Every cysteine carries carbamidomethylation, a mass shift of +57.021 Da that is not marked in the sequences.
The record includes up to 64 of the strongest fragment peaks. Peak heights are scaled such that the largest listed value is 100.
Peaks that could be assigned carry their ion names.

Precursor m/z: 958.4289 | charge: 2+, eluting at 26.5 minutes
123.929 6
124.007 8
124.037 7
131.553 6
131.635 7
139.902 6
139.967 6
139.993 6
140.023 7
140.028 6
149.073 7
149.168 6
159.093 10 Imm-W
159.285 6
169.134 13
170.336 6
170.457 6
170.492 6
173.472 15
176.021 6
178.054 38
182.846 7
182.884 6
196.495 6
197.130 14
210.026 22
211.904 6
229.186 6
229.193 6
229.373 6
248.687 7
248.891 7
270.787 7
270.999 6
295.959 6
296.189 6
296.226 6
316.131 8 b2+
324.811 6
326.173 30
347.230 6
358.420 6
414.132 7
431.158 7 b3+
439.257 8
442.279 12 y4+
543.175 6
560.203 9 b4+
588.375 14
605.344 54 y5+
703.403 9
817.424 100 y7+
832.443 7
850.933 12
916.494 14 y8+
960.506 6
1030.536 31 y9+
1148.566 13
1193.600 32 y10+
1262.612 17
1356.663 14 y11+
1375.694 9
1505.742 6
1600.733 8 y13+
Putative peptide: WEDEYYNVPDYPVAR
Assignment confidence: very high, 99%
Could also be: none
Modifications: none | Chemical formula: C89H118N20O28 | Precursor mass error: +0.4 ppm | Bonds covered: 9 of 14 | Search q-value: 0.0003 | Termini: one end was not made by the enzyme | Order not shown by the fragments: W1-E2, P9-D10, P12-R15

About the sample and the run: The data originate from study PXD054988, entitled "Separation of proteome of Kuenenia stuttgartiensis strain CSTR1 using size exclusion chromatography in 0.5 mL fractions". Sample species: Candidatus Kuenenia stuttgartensis. Cell extract of the anammox bacterium Kuenenia stuttgartiensis strain CSTR1 was separated by size exclusion chromatography into 0.5 mL fractions. Each fraction and the crude extract were analysed by shotgun proteomics to map protein elution profiles. Sample conditions: run type: fraction series; strain: CSTR1; material: cell extract; extract: size exclusion fraction F18 (0.5 mL); fraction: F18. The protease used was trypsin. Instrument: Orbitrap Fusion (fragmentation by HCD).